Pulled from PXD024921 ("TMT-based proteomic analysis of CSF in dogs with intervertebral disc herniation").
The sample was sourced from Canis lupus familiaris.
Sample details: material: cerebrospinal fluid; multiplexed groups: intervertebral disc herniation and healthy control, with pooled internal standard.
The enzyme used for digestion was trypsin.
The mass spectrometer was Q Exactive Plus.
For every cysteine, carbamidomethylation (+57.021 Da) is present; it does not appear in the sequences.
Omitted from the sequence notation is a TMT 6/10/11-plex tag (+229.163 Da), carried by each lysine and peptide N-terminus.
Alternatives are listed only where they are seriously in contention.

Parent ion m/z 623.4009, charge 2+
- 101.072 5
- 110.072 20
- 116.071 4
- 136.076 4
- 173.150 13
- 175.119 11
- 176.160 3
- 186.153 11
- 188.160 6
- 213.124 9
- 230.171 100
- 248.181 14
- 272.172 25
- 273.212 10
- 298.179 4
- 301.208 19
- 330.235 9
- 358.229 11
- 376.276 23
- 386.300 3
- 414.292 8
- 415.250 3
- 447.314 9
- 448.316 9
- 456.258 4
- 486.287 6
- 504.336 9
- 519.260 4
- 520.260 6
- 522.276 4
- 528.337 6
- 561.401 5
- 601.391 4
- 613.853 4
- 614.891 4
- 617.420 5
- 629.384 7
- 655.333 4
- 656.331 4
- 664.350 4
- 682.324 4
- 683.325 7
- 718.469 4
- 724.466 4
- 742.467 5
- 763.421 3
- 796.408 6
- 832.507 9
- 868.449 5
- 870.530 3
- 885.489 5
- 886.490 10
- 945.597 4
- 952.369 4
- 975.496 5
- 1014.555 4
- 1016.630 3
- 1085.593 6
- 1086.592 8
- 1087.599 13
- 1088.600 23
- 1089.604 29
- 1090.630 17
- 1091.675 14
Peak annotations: 376.276 is y1, 504.336 is y2, 617.420 is y3, 718.469 is y4, 832.507 is y5, 945.597 is y6, 301.208 is b1, 414.292 is b2, 528.337 is b3, 629.384 is b4, 742.467 is b5, 870.530 is b6, 273.212 is a1, 386.300 is a2, 601.391 is a4, 614.891 is p-NH3^2, 101.072 is imm Q, 230.171 is whole tag
Call: AINTIQK (confidence 99%)
Calculated monoisotopic mass: 1244.7858 Da | Matched intensity: 38% | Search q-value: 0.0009 | Precursor neutral mass: 1244.787 Da | Stretches of unproven order: none